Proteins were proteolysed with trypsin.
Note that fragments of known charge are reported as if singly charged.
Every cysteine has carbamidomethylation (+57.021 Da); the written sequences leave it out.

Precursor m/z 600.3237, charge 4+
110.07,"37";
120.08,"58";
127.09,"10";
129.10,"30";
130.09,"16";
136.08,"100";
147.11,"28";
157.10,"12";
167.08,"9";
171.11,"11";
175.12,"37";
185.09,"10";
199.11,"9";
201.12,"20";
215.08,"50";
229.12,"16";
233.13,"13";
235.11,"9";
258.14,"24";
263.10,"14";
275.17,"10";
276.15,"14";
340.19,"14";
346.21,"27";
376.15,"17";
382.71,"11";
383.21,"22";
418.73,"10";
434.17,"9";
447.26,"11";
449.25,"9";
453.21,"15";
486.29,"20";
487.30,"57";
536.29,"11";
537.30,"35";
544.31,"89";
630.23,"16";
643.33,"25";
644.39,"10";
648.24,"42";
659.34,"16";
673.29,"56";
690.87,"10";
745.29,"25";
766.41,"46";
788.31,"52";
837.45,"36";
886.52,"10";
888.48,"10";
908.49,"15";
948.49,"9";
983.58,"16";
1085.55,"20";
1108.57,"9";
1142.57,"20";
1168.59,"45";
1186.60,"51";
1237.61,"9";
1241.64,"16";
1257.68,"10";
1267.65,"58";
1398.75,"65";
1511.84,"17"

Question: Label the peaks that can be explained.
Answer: 147.11 y_1, 275.17 y_2, 346.21 y_3, 447.26 y_4, 544.31 y_5, 659.34 y_6, 766.41 y_22^3+, 199.11 b_2, 449.25 b_4, 948.49 b_10, 1085.55 b_11, 1186.60 b_12, 643.33 b_13^2+, 1398.75 b_14, 1511.84 b_15, 129.10 y_1-H2O, 130.09 y_1-NH3, 258.14 y_2-NH3, 1168.59 b_12-H2O, 1267.65 b_13-H2O, 690.87 b_14-H2O^2+, 171.11 a_2, 110.07 imm. H

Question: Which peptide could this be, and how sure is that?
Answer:
* TPLHVSAGGQHTVLLVEDPTAQK	near certain

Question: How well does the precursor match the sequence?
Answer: Theory gives m/z 600.3236; the error is then +0.2 ppm.

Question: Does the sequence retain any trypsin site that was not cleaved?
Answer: No.

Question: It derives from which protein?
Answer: Regulator of chromosome condensation isoform X1 (LOC118276655, A0A9R0DF94, Spodoptera frugiperda), residues 411 to 433 (other genes whose proteins hold it: 1).

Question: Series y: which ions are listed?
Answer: y1, y2, y3, y4, y5, y6 and y22.